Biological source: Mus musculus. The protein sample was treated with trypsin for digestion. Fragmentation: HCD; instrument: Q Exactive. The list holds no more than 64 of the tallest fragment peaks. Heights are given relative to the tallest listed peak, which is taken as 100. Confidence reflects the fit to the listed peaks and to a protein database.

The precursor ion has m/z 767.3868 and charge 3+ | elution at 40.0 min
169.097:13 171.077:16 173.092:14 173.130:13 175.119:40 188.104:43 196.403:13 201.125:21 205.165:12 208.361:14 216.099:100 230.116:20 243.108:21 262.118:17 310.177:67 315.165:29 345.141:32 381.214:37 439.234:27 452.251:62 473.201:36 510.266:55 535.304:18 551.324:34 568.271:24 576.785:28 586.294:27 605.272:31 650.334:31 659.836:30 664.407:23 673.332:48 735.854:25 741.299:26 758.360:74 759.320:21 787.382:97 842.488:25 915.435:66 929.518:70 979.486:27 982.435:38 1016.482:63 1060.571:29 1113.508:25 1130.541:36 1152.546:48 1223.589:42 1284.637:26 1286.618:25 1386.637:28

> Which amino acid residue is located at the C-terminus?
Arginine, written R.

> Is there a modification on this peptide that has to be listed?
None.

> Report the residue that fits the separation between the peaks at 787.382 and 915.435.
That is a gap of 128.053, so it matches glutamine (Q) (residue mass 128.059).

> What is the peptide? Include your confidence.
NTQNFKPAPATNTQNYATYR
Est. probability: 90%
Runners-up: none close

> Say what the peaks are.
y1: 175.119
y3: 439.234
y4: 510.266
y5: 673.332
y6: 787.382
y7: 915.435
y8: 1016.482
y9: 1130.541
y13(2+): 735.854
b2: 216.099
b5: 605.272
b12: 1284.637
y9-NH3: 1113.508
a2: 188.104

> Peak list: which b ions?
b2, b5 and b12.

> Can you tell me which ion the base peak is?
Identity of m/z 216.099: b2 - the first 2 residues (NT), charge 1+.

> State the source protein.
Glutamate receptor 3 (Gria3, Q9Z2W9), residues 856 to 875.

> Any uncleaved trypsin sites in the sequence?
Count: 0.